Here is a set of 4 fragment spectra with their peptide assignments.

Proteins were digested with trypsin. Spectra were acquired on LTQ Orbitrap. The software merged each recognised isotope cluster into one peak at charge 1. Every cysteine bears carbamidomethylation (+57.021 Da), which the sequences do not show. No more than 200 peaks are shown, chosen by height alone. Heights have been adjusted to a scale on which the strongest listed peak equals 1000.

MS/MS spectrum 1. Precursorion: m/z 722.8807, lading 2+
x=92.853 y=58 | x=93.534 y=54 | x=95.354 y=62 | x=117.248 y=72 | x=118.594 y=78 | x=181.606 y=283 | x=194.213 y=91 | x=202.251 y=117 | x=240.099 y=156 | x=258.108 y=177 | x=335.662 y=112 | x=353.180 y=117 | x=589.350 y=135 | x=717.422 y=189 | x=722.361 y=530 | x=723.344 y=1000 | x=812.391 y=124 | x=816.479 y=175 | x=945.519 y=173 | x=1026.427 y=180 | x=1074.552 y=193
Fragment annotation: 816.479 (y7); 945.519 (y8); 1074.552 (y9); 258.108 (b2); 240.099 (b2-H2O); 353.180 (b3-H2O)
Sequences that fit:
#1 QELEELEADLKK, probability 90%
Calculated monoisotopic mass: 1443.7457 Da; Neutral mass: 1443.747 Da

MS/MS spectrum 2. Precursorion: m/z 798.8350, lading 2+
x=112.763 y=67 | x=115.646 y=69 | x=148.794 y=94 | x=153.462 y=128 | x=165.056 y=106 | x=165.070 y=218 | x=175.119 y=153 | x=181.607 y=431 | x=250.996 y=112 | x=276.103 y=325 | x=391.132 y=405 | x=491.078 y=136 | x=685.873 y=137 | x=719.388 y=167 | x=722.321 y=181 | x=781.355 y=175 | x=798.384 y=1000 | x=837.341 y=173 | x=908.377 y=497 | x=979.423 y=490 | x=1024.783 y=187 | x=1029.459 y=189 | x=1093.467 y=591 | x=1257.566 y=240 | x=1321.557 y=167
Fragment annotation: 175.119 (y1); 722.321 (y6); 837.341 (y7); 908.377 (y8); 979.423 (y9); 1093.467 (y10); 1321.557 (y12); 276.103 (b2); 391.132 (b3); 1029.459 (y10-CH4SO)
Sequences that fit:
#1 M[+15.9949]QDLNAADEEAAM[+15.9949]R, probability 99%
Calculated monoisotopic mass: 1595.6556 Da; Neutral mass: 1595.655 Da

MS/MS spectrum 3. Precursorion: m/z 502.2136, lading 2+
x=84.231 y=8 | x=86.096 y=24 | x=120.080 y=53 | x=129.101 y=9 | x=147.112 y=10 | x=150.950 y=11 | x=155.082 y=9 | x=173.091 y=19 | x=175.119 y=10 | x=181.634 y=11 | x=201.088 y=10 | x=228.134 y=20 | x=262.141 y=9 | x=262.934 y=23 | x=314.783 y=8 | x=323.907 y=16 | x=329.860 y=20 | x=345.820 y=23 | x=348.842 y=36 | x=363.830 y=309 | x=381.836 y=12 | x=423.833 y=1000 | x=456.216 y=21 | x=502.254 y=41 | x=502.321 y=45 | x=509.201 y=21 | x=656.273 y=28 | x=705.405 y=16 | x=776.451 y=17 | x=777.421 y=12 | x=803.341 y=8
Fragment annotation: 147.112 (y1); 262.141 (y2); 509.201 (y4); 656.273 (y5); 803.341 (y6); 201.088 (b2); 129.101 (y1-H2O); 173.091 (a2); 120.080 (imm(F))
Sequences that fit:
#1 EAFFSCDK, probability 90%
Calculated monoisotopic mass: 1002.4117 Da; Neutral mass: 1002.413 Da

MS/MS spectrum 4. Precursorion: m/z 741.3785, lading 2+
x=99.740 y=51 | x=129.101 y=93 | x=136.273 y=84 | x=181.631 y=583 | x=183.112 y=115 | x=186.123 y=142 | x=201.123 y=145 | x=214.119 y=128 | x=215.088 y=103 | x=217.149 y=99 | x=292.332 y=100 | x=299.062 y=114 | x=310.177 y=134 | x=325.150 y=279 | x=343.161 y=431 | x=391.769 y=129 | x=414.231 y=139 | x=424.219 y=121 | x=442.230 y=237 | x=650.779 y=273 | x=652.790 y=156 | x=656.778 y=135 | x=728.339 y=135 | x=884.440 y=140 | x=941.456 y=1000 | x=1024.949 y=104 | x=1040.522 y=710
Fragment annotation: 310.177 (y2); 728.339 (y6); 884.440 (y8); 941.456 (y9); 1040.522 (y10); 343.161 (b3); 442.230 (b4); 129.101 (y1-H2O); 325.150 (b3-H2O); 424.219 (b4-H2O); 201.123 (a2); 186.123 (internal VN-CO); 214.119 (internal VN)
Sequences that fit:
#1 EVNVVGGVTTTDYK, probability 90%
Calculated monoisotopic mass: 1480.7409 Da; Neutral mass: 1480.742 Da